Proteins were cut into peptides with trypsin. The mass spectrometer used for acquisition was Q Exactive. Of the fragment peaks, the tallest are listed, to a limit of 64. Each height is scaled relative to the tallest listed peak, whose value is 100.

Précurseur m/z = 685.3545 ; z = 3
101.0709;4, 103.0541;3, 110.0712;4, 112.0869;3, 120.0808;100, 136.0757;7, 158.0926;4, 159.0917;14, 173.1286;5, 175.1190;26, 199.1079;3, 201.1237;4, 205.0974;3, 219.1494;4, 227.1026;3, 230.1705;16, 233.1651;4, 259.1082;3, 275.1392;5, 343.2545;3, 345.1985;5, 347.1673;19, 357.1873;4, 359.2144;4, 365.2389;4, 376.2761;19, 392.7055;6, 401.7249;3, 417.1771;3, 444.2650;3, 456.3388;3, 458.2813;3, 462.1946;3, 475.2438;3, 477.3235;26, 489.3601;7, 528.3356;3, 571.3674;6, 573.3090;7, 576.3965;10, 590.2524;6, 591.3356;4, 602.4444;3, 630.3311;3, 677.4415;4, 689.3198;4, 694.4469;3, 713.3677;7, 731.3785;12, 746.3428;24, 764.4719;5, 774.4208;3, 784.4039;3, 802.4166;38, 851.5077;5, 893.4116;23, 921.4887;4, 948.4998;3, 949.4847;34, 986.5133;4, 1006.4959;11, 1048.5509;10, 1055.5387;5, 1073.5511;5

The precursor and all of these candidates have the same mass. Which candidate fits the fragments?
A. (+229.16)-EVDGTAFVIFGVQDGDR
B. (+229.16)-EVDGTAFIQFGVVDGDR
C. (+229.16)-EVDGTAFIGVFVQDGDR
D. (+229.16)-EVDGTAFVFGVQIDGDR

Candidate A.

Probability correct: 0.99
Matched peaks:
ion	m/z
immonium F	120.0808
b(6)	802.4166
b(7)	949.4847
y(1)	175.1190
y(7)	746.3428
y(8)	893.4116
y(3)	347.1673
tag ion	230.1705
b(5)	731.3785
y(9)	1006.4959
b(8)	1048.5509
b(3)	573.3090
b(5)-H2O	713.3677
y(5)	590.2524
y(1)-NH3	158.0926
y(6)	689.3198
a(7)	921.4887
b(1)	359.2144
immonium Q	101.0709
a(6)	774.4208
internal-FG	205.0974
y(4)	462.1946
b(2)	458.2813
immonium R-NH3	112.0869
b(4)	630.3311
b(6)-H2O	784.4039